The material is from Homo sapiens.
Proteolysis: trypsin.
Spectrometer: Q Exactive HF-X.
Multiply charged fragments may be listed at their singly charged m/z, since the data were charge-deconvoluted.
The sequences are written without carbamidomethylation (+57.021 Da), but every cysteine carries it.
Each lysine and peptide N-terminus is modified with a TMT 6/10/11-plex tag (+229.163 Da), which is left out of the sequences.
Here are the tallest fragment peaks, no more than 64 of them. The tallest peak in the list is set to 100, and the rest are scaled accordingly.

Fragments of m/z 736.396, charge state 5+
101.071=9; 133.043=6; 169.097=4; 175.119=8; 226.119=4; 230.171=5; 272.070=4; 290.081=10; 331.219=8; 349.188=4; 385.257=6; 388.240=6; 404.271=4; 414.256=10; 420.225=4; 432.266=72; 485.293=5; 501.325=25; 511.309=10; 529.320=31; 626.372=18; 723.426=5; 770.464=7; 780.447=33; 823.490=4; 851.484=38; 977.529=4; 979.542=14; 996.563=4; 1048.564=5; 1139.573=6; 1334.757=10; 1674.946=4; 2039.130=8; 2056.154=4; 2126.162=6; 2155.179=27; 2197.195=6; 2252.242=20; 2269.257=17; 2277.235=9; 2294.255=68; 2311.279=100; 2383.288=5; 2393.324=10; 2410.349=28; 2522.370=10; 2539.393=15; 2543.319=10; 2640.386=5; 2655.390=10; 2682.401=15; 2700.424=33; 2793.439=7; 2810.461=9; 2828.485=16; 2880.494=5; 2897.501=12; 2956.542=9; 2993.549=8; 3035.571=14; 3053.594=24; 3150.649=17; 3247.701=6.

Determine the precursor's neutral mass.
From (m/z − 1.00728) × 5 we get 3676.944 Da.

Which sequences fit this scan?
TTPPPGAQCEVPASPQRPSRPGALPEQTRPLR
Est. probability: 0.99
Alternative assignments: none

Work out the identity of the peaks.
- 101.071: immonium Q
- 133.043: immonium C(cam)
- 169.097: int. PA
- 175.119: y1
- 226.119: int. PQ
- 230.171: whole tag
- 272.070: int. CE-H2O
- 290.081: int. CE
- 331.219: b1
- 349.188: int. PPPG
- 385.257: y3
- 404.271: a2
- 414.256: b2-H2O
- 420.225: int. PPPGA
- 432.266: b2
- 501.325: a3
- 511.309: b3-H2O
- 529.320: b3
- 626.372: b4
- 723.426: b5
- 770.464: y6
- 780.447: b6
- 823.490: a7
- 851.484: b7
- 979.542: b8
- 996.563: y8
- 1139.573: b9
- 1334.757: y12
- 1674.946: y15
- 2039.130: y18-NH3
- 2056.154: y18
- 2126.162: y19-NH3
- 2197.195: y20-NH3
- 2294.255: y21-NH3
- 2311.279: y21
- 2393.324: y22-NH3
- 2410.349: y22
- 2522.370: y23-NH3
- 2539.393: y23
- 2682.401: b24
- 2810.461: y25-NH3
- 2880.494: y26-H2O
- 3035.571: y28-NH3

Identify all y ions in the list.
y1, y3, y6, y8, y12, y15, y18, y21, y22 and y23.

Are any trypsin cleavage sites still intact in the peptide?
No.

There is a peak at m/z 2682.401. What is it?
You are looking at b24 at m/z 2682.401, which corresponds to the first 24 residues (TTPPPGAQCEVPASPQRPSRPGAL), charge 1+.

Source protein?
Polyadenylate-binding protein-interacting protein 1 (PAIP1, Q9H074), residues 64 to 95.